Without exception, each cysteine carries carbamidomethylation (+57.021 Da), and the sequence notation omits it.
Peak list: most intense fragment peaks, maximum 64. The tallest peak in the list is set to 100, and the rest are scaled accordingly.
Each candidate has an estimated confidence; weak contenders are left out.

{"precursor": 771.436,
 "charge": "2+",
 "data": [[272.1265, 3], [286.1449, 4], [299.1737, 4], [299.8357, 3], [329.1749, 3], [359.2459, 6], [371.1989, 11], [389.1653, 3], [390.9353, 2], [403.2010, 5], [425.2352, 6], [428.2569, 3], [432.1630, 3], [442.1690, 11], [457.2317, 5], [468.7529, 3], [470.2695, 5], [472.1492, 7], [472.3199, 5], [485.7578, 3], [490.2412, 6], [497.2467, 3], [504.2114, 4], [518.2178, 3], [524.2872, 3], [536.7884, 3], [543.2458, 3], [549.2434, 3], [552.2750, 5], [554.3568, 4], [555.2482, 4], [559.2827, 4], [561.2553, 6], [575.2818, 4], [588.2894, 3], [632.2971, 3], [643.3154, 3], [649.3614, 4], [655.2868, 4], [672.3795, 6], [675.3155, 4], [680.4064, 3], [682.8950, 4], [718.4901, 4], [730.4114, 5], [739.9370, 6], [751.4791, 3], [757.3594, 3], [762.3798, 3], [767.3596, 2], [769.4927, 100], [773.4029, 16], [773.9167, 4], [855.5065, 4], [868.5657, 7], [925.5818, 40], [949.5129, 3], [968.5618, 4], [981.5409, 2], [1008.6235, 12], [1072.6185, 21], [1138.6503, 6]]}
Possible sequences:
1. LAADVM(+15.99)GVPTVIIAR (very high)
Modified residues: oxidation on M6
Formula: C68H120N18O20S
Monoisotopic mass: 1540.8647 Da
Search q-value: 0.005
Measured neutral mass: 1540.857 Da
Order not fixed by the main ion series: L1-D4, P9-V11, I13-R15
Fragment assignments:
ion	m/z
y3	359.2459
b4	371.1989
int(VM(+15.99)GV)	403.2010
b5	470.2695
y4	472.3199
y5-NH3	554.3568
y7-H2O	751.4791
y7	769.4927
y8	868.5657
y9	925.5818
y10-CH4SO	1008.6235
y10	1072.6185

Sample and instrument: Protein digestion was performed with trypsin.